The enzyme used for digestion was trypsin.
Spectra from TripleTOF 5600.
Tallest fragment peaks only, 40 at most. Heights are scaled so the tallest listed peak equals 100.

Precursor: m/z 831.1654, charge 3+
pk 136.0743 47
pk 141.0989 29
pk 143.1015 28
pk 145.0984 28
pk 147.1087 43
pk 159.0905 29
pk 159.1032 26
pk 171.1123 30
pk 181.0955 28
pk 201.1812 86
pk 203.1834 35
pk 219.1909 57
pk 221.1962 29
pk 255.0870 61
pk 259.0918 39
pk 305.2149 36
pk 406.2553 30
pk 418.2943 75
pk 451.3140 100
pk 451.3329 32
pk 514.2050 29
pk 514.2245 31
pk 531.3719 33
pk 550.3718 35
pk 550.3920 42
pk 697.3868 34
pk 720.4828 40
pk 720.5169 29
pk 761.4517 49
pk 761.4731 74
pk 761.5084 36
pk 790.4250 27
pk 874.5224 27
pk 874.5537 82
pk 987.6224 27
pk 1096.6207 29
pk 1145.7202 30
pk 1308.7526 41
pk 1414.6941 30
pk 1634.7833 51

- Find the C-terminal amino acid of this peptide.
  Lysine, K.

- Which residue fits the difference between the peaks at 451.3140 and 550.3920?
  The spacing of 99.0780 matches valine (V), whose residue mass is 99.0684.

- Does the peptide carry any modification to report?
  Yes, this peptide has an iTRAQ 8-plex tag on the N-terminus and an iTRAQ 8-plex tag on K18.

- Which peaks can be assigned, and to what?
  451.3140 (y1), 874.5537 (b5), 418.2943 (b1), 761.4731 (b4), 550.3920 (y2), 720.4828 (y4), 531.3719 (b2), 1145.7202 (b8), 987.6224 (b6)

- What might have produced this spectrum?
  1. [iTRAQ8plex]-LLTELLGTPTEADLGLVK[iTRAQ8plex], probability 99%

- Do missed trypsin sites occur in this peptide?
  No.

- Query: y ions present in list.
  y1, y2 and y4.

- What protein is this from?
  mitogen-activated protein kinase (Ahy_B03g068469, A0A445A9S8), residues 268 to 285 (not unique: other genes encoding it, 1).

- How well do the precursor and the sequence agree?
  The error is -1.1 ppm, given a calculated m/z of 831.1663.